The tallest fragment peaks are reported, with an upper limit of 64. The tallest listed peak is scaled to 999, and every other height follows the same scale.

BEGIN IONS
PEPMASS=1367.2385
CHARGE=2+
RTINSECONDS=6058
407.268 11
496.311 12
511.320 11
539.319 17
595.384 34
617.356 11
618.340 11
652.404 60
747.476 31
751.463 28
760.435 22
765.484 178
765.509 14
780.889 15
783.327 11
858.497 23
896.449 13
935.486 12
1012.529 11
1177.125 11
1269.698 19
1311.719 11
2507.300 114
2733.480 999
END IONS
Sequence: ILPTAVGLPMEFSLYTAAVAAASVNVK, good, 90%
Mass error: -7.3 ppm
Cleavages seen: 8 of 26
What each peak is: 407.268 [b4-H2O], 496.311 [b5], 539.319 [PTAVGL internal], 595.384 [b6], 617.356 [y6], 652.404 [b7], 747.476 [b8-H2O], 765.484 [b8], 858.497 [y9], 1269.698 [b12], 2507.300 [y25], 2733.480 [parent]

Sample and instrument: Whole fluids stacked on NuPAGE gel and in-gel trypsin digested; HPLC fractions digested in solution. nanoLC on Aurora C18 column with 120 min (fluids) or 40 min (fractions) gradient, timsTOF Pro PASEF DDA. Proteolytic enzyme: trypsin. Data were collected on timsTOF Pro.